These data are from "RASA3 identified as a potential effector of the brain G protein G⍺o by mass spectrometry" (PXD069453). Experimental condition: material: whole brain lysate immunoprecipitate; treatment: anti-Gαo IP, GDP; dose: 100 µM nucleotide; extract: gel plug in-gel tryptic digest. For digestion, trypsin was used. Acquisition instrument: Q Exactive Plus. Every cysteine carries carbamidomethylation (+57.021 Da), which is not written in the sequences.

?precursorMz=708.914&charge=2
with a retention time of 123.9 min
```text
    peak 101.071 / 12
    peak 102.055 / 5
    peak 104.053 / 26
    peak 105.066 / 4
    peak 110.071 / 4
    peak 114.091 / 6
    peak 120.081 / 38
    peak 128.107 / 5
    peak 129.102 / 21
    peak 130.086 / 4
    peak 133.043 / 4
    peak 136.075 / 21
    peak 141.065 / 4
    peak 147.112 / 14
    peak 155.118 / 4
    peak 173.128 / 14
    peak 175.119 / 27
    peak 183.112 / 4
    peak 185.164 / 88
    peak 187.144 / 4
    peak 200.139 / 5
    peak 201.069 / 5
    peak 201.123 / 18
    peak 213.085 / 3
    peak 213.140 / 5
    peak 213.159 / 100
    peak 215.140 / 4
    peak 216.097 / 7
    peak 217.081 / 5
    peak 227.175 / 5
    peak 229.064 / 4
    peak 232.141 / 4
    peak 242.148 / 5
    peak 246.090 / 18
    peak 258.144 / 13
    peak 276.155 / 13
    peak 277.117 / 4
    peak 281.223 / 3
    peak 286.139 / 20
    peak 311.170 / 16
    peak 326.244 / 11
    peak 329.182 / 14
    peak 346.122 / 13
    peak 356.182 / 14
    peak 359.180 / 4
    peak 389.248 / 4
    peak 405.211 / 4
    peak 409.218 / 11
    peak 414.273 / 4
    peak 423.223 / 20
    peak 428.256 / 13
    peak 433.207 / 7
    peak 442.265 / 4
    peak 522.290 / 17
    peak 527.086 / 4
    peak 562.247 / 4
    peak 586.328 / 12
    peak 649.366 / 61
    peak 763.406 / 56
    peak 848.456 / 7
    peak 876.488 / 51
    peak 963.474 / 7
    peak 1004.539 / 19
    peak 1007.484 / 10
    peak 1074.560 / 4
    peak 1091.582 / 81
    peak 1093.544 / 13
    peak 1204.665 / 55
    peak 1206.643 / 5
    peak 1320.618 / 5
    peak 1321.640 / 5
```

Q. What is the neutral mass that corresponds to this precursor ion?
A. 1415.813 Da, from (m/z − 1.00728) × 2.

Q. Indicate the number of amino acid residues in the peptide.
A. It contains 12 residues.

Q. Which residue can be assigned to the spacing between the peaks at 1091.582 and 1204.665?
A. Subtraction gives 113.083, which matches the residue mass of leucine or isoleucine (L/I) (113.084).

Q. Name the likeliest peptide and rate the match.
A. IVISQLNPYTLR
Reliability: confident

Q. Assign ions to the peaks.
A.
  213.159 b2
  185.164 a2
  1091.582 y9
  649.366 y5
  763.406 y6
  1204.665 y10
  876.488 y7
  175.119 y1
  136.075 imm Y
  1004.539 y8
  201.123 internal IS
  311.170 internal ISQ-H2O
  329.182 internal ISQ
  173.128 internal IS-CO
  101.071 imm Q
  326.244 b3
  216.097 internal SQ
  242.148 internal QL
  1074.560 y9-NH3
  442.265 internal ISQL
  183.112 internal IS-H2O
  389.248 y3
  215.140 internal TL
  187.144 internal TL-CO

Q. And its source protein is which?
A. Adhesion G protein-coupled receptor L3 (Adgrl3, Q80TS3), residues 353 to 364; number of other genes with the same peptide: 1.

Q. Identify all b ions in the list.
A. b2 and b3.